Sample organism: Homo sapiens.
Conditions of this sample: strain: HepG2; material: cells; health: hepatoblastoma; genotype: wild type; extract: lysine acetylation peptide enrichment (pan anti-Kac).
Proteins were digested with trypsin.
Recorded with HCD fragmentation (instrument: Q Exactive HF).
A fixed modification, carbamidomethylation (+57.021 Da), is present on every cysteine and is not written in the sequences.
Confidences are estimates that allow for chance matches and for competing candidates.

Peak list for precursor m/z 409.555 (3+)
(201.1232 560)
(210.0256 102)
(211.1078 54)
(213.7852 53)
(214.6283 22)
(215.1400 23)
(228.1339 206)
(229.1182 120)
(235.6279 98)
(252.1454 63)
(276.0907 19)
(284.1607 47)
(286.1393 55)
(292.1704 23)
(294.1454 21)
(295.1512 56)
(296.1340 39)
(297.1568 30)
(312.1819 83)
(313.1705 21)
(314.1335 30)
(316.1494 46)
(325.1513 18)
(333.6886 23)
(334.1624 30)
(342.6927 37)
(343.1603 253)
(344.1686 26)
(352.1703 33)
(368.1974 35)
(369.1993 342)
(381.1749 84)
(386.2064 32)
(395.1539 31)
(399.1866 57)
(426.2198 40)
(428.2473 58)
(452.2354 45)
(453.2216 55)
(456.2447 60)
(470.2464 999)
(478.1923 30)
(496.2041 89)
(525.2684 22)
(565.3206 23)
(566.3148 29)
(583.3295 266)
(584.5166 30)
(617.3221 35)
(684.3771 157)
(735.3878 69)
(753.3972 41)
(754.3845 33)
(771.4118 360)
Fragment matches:
  369.1993 y3 +GHR
  470.2464 y4 +T
  235.6279 y4^2
  583.3295 y5 +I
  292.1704 y5^2
  684.3771 y6 +T
  342.6927 y6^2
  771.4118 y7 +S
  386.2064 y7^2
  228.1339 b2 +GK[Acetyl]
  343.1603 b3 +D
  456.2447 b4 +I
  295.1512 y2-NH3
  352.1703 y3-NH3
  452.2354 y4-H2O
  453.2216 y4-NH3
  565.3206 y5-H2O
  333.6886 y6-H2O^2
  753.3972 y7-H2O
  754.3845 y7-NH3
  211.1078 b2-NH3
  325.1513 b3-H2O
  525.2684 b5-H2O
  428.2473 a4
  201.1232 int(IS)
  215.1400 int(TI)
  229.1182 int(DI)
  286.1393 int(K[Acetyl]D)
  296.1340 int(TGH)
  316.1494 int(DIS)
Leading candidate: GK[Acetyl]DISTITGHR (0.95)
Mods: acetylation on K2
Calculated mass: 1225.6415 Da
Intensity explained: 79%
Taxon: Homo sapiens
Neutral mass: 1225.643 Da
Stretches of unproven order: G1-K2, G9-R11